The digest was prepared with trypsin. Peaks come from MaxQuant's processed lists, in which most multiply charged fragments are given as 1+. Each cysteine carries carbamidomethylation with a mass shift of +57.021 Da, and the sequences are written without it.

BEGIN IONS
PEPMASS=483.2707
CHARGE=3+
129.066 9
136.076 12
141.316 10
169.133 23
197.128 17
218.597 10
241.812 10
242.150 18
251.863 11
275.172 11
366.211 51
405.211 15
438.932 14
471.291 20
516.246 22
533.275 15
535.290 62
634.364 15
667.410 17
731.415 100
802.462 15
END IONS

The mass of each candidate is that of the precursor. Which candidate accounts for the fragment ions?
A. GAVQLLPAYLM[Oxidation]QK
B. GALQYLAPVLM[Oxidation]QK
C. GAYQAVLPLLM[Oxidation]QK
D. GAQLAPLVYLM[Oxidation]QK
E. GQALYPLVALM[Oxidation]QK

Pick B, GALQYLAPVLM[Oxidation]QK.

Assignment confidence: 0.99
Marked peaks:
275.172  y_2
535.290  y_4
634.364  y_5
731.415  y_6
366.211  y_6++
802.462  y_7
129.066  b_2
242.150  b_3
533.275  b_5
471.291  y_4-CH4SO
516.246  b_5-NH3
169.133  int PV-CO
197.128  int PV
136.076  immonium Y